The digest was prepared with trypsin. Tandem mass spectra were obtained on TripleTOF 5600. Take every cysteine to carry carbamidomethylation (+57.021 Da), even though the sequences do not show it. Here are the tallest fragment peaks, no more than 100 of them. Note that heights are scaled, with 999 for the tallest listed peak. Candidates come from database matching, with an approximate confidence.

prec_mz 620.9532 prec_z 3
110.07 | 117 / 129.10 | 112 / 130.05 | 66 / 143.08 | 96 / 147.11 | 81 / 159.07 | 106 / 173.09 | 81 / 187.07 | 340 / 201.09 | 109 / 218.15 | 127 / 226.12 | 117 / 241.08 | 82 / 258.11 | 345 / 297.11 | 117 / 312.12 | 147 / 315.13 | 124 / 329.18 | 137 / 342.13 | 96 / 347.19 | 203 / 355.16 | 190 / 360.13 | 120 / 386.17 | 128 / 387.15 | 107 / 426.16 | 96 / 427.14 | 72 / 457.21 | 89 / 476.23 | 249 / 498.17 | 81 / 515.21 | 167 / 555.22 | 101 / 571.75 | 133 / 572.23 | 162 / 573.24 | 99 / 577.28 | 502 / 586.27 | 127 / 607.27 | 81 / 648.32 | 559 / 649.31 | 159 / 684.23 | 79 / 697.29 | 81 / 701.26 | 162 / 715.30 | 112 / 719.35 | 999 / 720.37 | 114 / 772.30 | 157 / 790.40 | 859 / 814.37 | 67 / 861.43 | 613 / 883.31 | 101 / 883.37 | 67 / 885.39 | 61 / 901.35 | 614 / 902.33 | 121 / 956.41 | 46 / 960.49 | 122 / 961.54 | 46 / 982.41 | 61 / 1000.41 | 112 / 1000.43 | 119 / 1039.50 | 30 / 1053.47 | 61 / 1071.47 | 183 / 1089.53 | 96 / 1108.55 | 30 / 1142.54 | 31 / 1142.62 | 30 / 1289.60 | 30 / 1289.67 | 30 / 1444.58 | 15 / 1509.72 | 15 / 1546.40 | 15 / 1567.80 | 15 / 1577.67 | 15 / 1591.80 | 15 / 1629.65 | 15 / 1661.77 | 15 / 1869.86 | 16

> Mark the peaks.
147.11 is y1 +K | 218.15 is y2 +A | 347.19 is y3 +E | 476.23 is y4 +E | 577.28 is y5 +T | 648.32 is y6 +A | 719.35 is y7 +A | 790.40 is y8 +A | 861.43 is y9 +A | 960.49 is y10 +V | 1089.53 is y11 +E | 1289.60 is y13 +EA | 187.07 is b2 +DA | 258.11 is b3 +A | 387.15 is b4 +E | 572.23 is b6 +GQ | 701.26 is b7 +E | 901.35 is b9 +AE | 1000.43 is b10 +V | 1071.47 is b11 +A | 329.18 is y3-H2O | 426.16 is b5-H2O | 684.23 is b7-NH3 | 982.41 is b10-H2O | 143.08 is internal-AA | 173.09 is internal-AT | 201.09 is internal-AE | 315.13 is internal-EGQ

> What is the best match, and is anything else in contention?
DAAEGQEAEVAAAATEEAK
Conf.: 0.99
Lower-ranked matches: none

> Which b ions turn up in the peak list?
b2, b3, b4, b6, b7, b9, b10 and b11.

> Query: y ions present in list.
y1, y2, y3, y4, y5, y6, y7, y8, y9, y10, y11 and y13.

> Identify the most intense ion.
At m/z 719.35: y7, corresponding to the last 7 residues (AATEEAK), charge 1+.

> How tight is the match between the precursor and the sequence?
The error is -0.4 ppm relative to the theoretical m/z of 620.9534.